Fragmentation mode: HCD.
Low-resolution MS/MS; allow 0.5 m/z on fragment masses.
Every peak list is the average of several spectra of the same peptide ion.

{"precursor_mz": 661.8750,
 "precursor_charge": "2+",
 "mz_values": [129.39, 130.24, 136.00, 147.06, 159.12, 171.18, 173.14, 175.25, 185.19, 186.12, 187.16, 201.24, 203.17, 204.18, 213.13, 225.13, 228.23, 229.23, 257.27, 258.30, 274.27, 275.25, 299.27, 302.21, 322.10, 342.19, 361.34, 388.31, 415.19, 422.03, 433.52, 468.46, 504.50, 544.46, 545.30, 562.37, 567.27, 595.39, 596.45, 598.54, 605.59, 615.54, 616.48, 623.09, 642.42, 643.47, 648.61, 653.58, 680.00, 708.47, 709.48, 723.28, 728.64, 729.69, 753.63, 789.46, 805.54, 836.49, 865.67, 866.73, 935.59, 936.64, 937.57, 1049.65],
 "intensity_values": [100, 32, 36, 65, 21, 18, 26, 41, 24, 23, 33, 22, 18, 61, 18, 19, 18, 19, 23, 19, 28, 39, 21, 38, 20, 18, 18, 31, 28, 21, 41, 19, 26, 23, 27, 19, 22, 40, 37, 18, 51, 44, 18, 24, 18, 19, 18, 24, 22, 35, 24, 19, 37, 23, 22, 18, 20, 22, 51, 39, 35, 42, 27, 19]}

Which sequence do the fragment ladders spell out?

The neutral mass calculated from the precursor m/z 661.8750 and charge 2+ is 1321.735 Da.

y series, read from the C-terminus, beginning at water plus a proton (19.018):
y1 147.06: +128.04 = K/Q
y2 204.18: +57.12 = G
y3 275.25: +71.07 = A
y4 388.31: +113.06 = L/I
y(n) 544.46: +156.15 = a gap, perhaps R, or G + V
y(n) 615.54: +71.08 = A
y(n) 728.64: +113.10 = L/I
y(n) 865.67: +137.03 = H
y(n) 936.64: +70.97 = A
From the final y ion to the whole peptide (MH+): 386.10 = unidentified residues

b ions in order from the N-terminus, measured from a proton (1.007):
b2 201.24: +200.23 = a gap, perhaps A + E, or C + P, or L/I + S, or T + V
b(n) 595.39: +394.15 = unidentified residues
b(n) 708.47: +113.08 = L/I
b(n) 836.49: +128.02 = a gap, perhaps K/Q, or A + G
b(n) 935.59: +99.10 = V

Between the cleavages of b 201.24 and y 936.64, by the precursor mass: 185.87 = a gap, perhaps W, or A + D, or E + G, or S + V
Between the cleavages of b 836.49 and y 544.46, by the precursor mass: 57.20 = G

Sequence with mass gaps: [200.23][185.87]AHLAGVLAG(K/Q). Each L may be isoleucine.

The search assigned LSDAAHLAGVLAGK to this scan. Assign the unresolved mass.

LS weighs 200.116, for the gap of 200.23.
DA weighs 186.064, for the gap of 185.87.
Peptide mass: 1321.735 Da (calculated).

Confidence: very strong
Explained peaks:
ion	m/z
y1+	147.06
y2+	204.18
y9+	865.67
y13++	605.59
y7+	615.54
y10+	936.64
y9++	433.52
b6+	595.39
y3+	275.25
y8+	728.64
b10+	935.59
b7+	708.47
y4+	388.31
y10+ isotope	937.57
a2+	173.14
y11++	504.50
y6+	544.46
y3-H2O+	257.27
b2+	201.24
b9+	836.49
y7+ isotope	616.48